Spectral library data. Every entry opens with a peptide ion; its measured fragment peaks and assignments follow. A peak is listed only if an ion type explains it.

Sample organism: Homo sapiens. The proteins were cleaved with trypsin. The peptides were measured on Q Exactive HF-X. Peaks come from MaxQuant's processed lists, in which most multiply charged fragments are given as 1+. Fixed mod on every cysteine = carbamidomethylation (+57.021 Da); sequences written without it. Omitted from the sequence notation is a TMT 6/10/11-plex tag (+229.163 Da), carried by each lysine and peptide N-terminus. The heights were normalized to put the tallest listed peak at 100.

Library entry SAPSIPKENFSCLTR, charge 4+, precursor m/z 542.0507
102.06 9 immonium E
112.09 4 immonium R-NH3
120.08 30 immonium F
133.04 4 immonium C(cam)
158.09 6 y1-NH3
175.12 30 y1
230.17 100 tag ion
248.07 4 internal-SC
259.14 4 y2-NH3
276.17 6 y2
317.20 14 b1
360.25 9 a2
388.24 49 b2
455.32 9 internal-PK
544.33 21 a4
549.28 12 y4
554.32 39 b4-H2O
572.33 86 b4
584.36 4 internal-PKE
636.32 24 y5
657.42 13 a5
685.41 6 b5
698.41 8 internal-PKEN
783.38 6 y6
897.43 6 y7
1026.47 3 y8
1139.72 4 b7
1382.81 5 b9
1383.73 8 y9
1463.76 9 y10-NH3
1480.78 78 y10
Est. probability: 0.99

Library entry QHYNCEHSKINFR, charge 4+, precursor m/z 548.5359
102.06 8 immonium E
110.07 58 immonium H
133.04 8 immonium C(cam)
136.08 60 immonium Y
158.09 4 y1-NH3
175.12 17 y1
230.17 100 tag ion
248.15 7 b2++
358.23 30 b1
467.29 12 a2
495.29 36 b2
630.36 4 y8++
658.35 6 b3
711.40 5 internal-EHSK
772.40 12 b4
993.61 21 y6
1130.67 21 y7
1259.71 7 y8
1516.76 5 y10-NH3
1696.85 3 y11
Est. probability: 0.99

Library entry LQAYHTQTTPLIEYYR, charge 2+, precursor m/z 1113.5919
110.07 18 immonium H
136.08 13 immonium Y
158.09 7 y1-NH3
175.12 43 y1
183.15 7 internal-PL-CO
211.14 14 internal-PL
230.17 100 tag ion
239.11 6 internal-HT
301.13 9 internal-YH
315.26 42 a1
321.16 13 y2-NH3
324.23 6 internal-PLI
338.18 10 y2
343.26 69 b1
443.32 13 a2
453.27 11 internal-PLIE
471.31 89 b2
484.22 5 y3-NH3
501.25 32 y3
514.36 25 a3
542.35 74 b3
630.29 12 y4
677.42 23 a4
705.42 50 b4
743.37 6 y5
814.48 12 a5
842.47 27 b5
925.51 5 b6-H2O
943.52 13 b6
953.51 13 y7
954.51 15 y7 iso1
1053.57 6 b7-H2O
1054.56 10 y8
1071.58 14 b7
1154.62 10 b8-H2O
1155.61 15 y9
1172.63 9 b8
1255.67 17 b9-H2O
1266.64 5 y10-NH3
1273.68 11 b9
1283.67 16 y10
1384.71 29 y11
1483.82 8 b11
1521.77 26 y12
1684.84 13 y13
1755.87 10 y14
1866.92 5 y15-NH3
2226.18 54 parent
Est. probability: 0.99

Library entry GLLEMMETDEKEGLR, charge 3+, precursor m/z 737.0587
102.06 14 immonium E
104.05 28 immonium M
112.09 7 immonium R-NH3
158.09 13 y1-NH3
175.12 64 y1
230.17 100 tag ion
243.13 6 internal-LE
259.20 6 a1
261.09 5 internal-EM
287.19 25 b1
345.23 39 y3
372.28 21 a2
400.28 34 b2
485.37 6 a3
513.36 26 b3
614.41 7 a4
642.40 60 b4
773.45 33 b5
831.53 19 y5
904.49 11 b6
942.56 6 y6-H2O
960.57 56 y6
1033.53 11 b7
1075.60 8 y7
1176.65 26 y8
1249.60 13 b9
1305.69 8 y9
1436.73 13 y10
1567.77 18 y11
1696.81 10 y12
1922.98 13 y14
Est. probability: 0.99

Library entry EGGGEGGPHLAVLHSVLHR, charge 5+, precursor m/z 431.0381
102.06 23 immonium E
110.07 100 immonium H
175.12 34 y1
230.17 75 tag ion
312.18 8 y2
331.22 11 a1
359.21 28 b1
398.22 6 b2-H2O
416.24 49 b2
425.27 17 y3
445.26 11 a3
455.25 9 b3-H2O
473.26 41 b3
502.28 9 a4
530.28 34 b4
611.36 50 y5
730.41 13 y6-H2O
748.42 32 y6
Est. probability: 0.99